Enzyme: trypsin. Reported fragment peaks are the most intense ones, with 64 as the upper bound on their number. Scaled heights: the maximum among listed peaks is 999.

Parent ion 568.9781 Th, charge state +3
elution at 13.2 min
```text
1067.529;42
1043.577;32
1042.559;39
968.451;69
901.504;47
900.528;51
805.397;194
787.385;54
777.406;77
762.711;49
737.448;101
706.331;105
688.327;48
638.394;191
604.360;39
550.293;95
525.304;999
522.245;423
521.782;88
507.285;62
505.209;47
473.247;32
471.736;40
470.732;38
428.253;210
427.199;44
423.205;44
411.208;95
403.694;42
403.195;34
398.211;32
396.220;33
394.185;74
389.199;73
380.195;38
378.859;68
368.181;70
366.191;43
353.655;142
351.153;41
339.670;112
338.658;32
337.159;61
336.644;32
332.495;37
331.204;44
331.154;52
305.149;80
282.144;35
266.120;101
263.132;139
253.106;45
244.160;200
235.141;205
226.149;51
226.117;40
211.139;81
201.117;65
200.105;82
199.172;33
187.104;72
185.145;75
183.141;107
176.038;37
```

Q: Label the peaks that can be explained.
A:
* 331.20 = y3
* 428.25 = y4
* 525.30 = y5
* 638.39 = y6
* 737.45 = y7
* 900.53 = y8
* 507.29 = y14^3
* 394.19 = b4
* 522.25 = b5
* 706.33 = b7
* 805.40 = b8
* 968.45 = b9
* 1067.53 = b10
* 505.21 = b5-NH3
* 688.33 = b7-H2O
* 787.39 = b8-H2O
* 366.19 = a4
* 777.41 = a8
* 200.11 = int. QA
* 282.14 = int. PPS

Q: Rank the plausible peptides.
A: GQAHQPSVYVLPPSPK (very strong)